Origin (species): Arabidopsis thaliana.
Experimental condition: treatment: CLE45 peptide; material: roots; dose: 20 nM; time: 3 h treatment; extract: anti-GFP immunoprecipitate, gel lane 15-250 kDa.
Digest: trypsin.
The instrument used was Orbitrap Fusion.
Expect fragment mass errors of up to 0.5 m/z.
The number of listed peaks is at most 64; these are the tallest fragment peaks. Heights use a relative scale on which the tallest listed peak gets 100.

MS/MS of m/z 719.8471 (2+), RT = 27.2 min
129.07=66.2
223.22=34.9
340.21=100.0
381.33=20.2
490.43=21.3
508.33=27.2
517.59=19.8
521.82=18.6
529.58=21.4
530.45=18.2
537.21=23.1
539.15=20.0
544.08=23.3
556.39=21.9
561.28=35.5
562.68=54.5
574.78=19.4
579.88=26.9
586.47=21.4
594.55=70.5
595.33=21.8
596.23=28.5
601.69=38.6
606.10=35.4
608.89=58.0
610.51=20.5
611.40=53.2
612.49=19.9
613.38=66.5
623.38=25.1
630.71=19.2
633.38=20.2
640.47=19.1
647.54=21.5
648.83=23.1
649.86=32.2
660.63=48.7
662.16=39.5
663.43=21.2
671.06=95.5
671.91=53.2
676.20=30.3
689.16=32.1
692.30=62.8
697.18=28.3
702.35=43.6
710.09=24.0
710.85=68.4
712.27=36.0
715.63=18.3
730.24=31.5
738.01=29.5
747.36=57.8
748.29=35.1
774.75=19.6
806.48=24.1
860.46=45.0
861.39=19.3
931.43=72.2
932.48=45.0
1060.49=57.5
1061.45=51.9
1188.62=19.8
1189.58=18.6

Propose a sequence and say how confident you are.
SYKEALADNNEGK
How sure: 99%
Runners-up: none

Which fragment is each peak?
129.07,y1-H2O+
223.22,a2+
508.33,b4+
521.82,y10-H2O++
561.28,y5+
676.20,y6+
692.30,b6+
710.85,p-H2O++
747.36,y7+
748.29,y7+ iso1
860.46,y8+
931.43,y9+
932.48,y9+ iso1
1060.49,y10+
1188.62,y11+
1189.58,y11+ iso1

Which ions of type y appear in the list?
y5, y6, y7, y8, y9, y10 and y11.